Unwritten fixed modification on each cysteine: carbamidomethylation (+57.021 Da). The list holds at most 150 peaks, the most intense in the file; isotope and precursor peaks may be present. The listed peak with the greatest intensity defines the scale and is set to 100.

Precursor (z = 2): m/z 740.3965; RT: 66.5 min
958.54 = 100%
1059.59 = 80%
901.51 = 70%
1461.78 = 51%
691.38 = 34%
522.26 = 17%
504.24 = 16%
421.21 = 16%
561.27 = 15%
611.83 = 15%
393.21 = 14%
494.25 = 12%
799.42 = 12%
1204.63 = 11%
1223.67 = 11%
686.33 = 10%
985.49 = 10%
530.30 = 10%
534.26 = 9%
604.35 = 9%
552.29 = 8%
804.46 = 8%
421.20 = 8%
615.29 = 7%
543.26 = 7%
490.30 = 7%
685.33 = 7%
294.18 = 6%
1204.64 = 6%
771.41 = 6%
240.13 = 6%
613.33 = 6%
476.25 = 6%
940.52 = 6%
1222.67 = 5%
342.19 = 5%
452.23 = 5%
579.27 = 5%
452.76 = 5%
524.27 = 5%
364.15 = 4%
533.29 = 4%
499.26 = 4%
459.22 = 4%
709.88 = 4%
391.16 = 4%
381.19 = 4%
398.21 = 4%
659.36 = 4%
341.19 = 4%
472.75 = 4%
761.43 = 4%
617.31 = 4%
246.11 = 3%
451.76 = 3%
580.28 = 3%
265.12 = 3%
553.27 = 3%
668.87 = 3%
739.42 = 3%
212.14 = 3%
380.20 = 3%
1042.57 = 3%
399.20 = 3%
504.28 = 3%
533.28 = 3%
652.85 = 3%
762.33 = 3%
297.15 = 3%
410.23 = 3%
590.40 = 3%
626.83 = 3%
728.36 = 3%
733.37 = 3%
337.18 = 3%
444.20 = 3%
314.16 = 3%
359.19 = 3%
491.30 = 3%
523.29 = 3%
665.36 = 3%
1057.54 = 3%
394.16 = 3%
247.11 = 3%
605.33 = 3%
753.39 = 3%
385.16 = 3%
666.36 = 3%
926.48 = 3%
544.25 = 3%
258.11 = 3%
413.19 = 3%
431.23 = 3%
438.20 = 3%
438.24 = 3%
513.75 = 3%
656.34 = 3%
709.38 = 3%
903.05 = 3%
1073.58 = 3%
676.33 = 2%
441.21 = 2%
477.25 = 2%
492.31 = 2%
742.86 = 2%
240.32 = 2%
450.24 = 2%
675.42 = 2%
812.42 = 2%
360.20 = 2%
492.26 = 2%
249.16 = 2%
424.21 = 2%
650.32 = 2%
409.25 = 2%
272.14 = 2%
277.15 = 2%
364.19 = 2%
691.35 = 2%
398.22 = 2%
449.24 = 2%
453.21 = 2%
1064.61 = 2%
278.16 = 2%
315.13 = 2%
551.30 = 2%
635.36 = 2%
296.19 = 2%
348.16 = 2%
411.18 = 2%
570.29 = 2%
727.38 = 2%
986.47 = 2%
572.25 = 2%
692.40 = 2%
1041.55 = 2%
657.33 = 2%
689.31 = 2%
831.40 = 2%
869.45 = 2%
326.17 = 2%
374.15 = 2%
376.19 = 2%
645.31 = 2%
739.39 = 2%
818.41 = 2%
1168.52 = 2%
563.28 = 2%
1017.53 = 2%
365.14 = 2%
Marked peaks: 958.54 y(9) | 1059.59 y(10) | 901.51 y(8) | 691.38 y(6) | 522.26 b(5) | 504.24 b(5)-H2O | 421.21 b(4) | 561.27 b(6)-H2O | 611.83 y(11)^2 | 393.21 a(4) | 530.30 y(10)^2 | 604.35 y(5) | 804.46 y(7) | 490.30 y(4) | 294.18 y(2) | 1204.64 y(11)-H2O | 771.41 b(8)-H2O | 240.13 b(3)-H2O | 940.52 y(9)-H2O | 579.27 b(6) | 398.21 int(SNPV) | 659.36 y(12)-H2O^2 | 1042.57 y(10)-NH3 | 491.30 y(4) M+1 | 676.33 b(7) | 277.15 y(2)-NH3
Likeliest peptide: GSIYTGPISNPVFK [0.99]
Modified residues: none | Calculated mass: 1478.7769 Da | Cleavages seen: 9 of 13 | Protein: TonB-dependent receptor, plug (Fjoh_3092, A5FFB9) | Precursor neutral mass: 1478.778 Da | Cleavage: one end was not made by the enzyme | Residues the ladder does not order: G1-I3, P11-V12, F13-K14

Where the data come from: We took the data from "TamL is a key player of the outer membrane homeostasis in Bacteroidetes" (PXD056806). Material from Flavobacterium johnsoniae was analysed. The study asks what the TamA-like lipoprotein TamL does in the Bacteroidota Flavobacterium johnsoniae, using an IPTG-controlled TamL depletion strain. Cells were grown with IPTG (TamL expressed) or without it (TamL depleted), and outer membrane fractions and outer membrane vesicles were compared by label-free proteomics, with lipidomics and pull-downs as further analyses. Recorded for this sample: medium: CYE medium. Proteins were cut into peptides with trypsin. The instrument used was timsTOF Pro.